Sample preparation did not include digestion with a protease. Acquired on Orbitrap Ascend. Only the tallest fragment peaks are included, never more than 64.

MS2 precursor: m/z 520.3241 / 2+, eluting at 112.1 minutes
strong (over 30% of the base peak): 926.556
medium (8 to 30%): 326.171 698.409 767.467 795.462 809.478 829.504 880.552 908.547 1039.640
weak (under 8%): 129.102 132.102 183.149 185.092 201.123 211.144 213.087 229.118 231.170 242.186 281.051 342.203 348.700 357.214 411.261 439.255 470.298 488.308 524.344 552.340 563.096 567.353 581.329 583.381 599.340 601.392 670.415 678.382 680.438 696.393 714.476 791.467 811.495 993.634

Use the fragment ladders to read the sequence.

With m/z 520.3241 and charge 2+, the precursor has a neutral mass of 1038.634 Da.

The y ladder begins at 19.018 (water plus a proton) and is read from the C-terminus:
y1 132.102: +113.084 = L/I
y2 231.170: +99.068 = V
y4 488.308: +257.138 = tentatively E + K, or R + T, order unknown
y5 601.392: +113.084 = L/I
y6 714.476: +113.084 = L/I
y7 829.504: +115.028 = D
y8 926.556: +97.052 = P
Between the last y ion and the whole peptide (MH+): 113.08 = L/I

b ladder as read from the N-terminus, with a proton (1.007) as the base:
b2 211.144: +210.137 = tentatively L/I + P, order unknown
b3 326.171: +115.027 = D
b4 439.255: +113.084 = L/I
b5 552.340: +113.085 = L/I
b6 680.438: +128.098 = K
b7 809.478: +129.040 = E
b8 908.547: +99.069 = V
From the last b ion to the whole peptide (MH+ - H2O): 113.08 = L/I

For the matched peptide, LPDLIKEVL, the calculated mass is 1038.632 Da. Note that the steps do not separate L from I.

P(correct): 99%
Peak annotations: y8 (926.556); precursor (1039.640); b8 (908.547); y7 (829.504); a8 (880.552); b3 (326.171); b7 (809.478); int. PD (213.087); y6 (714.476); y4 (488.308); y5 (601.392); b4 (439.255); a2 (183.149); int. PDLIKE (696.393); y1 (132.102); a4 (411.261); b2 (211.144); b7-H2O (791.467); y4-H2O (470.298); int. KEV (357.214); b5 (552.340); y2 (231.170); int. PD-CO (185.092); int. DL-CO (201.123); y5-H2O (583.381); a5 (524.344); y3-H2O (342.203); b6 (680.438); int. DL (229.118); int. IK (242.186); int. PDLIK (567.353); y7-H2O (811.495)